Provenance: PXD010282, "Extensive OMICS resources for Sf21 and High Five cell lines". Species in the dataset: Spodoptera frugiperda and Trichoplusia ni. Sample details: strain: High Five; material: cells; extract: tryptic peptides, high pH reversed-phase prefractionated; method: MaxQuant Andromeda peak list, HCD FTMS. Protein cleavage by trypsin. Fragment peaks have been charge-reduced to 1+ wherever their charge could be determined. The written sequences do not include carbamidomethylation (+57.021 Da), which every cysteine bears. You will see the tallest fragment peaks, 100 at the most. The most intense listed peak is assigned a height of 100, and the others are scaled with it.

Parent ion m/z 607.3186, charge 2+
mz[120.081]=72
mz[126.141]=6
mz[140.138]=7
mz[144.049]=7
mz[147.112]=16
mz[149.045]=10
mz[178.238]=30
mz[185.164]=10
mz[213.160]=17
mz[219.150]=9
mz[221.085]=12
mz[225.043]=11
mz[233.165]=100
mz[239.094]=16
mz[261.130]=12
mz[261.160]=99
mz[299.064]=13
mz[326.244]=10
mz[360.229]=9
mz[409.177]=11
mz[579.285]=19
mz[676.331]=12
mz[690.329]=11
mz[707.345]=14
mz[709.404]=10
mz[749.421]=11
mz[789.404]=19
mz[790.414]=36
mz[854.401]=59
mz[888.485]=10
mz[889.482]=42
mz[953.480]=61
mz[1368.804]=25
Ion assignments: 120.081 = imm F; 147.112 = y1; 185.164 = int(LV-CO); 213.160 = int(LV); 233.165 = a2; 261.160 = b2; 360.229 = b3; 409.177 = y3; 579.285 = y5; 707.345 = y6; 790.414 = y7-CH4SO; 854.401 = y7; 889.482 = y8-CH4SO; 953.480 = y8
Top hit: FLVFQGIM[Oxidation]DK
Est. probability: 99%
Alternative assignments: none
Modifications: oxidation on M8
Chemical formula: C57H88N12O15S
Mass error: +1.1 ppm
Matched intensity: 70%
Backbone bonds with an ion: 6 of 9
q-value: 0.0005
Protein's organism: Trichoplusia ni
Neutral mass: 1212.623 Da
Order not fixed by the main ion series: F1-L2, G6-I7, M8-D9